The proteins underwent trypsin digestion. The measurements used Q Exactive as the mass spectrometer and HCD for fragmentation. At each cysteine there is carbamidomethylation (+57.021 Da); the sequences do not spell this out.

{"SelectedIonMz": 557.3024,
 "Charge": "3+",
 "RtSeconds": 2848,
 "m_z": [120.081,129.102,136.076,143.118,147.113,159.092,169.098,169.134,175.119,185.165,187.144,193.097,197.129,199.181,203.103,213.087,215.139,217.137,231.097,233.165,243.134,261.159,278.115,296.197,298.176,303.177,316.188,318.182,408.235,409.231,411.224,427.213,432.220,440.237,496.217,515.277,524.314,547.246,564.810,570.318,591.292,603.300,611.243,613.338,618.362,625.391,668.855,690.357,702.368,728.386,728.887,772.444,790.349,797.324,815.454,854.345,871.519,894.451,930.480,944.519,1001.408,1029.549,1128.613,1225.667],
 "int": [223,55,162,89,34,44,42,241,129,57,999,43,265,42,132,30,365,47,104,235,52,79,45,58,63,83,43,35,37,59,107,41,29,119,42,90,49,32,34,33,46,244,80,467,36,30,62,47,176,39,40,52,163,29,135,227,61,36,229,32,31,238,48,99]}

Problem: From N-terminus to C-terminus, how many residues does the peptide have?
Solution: It has 14 residues.

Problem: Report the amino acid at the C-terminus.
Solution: Arginine (R).

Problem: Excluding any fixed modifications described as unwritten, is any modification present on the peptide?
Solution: No, none.

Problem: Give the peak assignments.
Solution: 175.12: y1 +R | 303.18: y2 +Q | 440.24: y3 +H | 603.30: y4 +Y | 702.37: y5 +V | 815.45: y6 +L | 408.24: y6²⁺ | 930.48: y7 +D | 1029.55: y8 +V | 515.28: y8²⁺ | 1128.61: y9 +V | 564.81: y9²⁺ | 1225.67: y10 +P | 613.34: y10²⁺ | 728.39: y12²⁺ +TE | 215.14: b2 +TL | 316.19: b3 +T | 668.86: y11-H2O²⁺ | 197.13: b2-H2O | 298.18: b3-H2O | 187.14: a2 | 203.10: internal TE-CO | 213.09: internal TE-H2O | 231.10: internal TE | 296.20: internal PVV | 411.22: internal PVVD | 136.08: Imm-Y | 728.89: y12²⁺ iso1

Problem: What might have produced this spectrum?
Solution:
1. TLTEPVVDLVYHQR (near certain, 99%)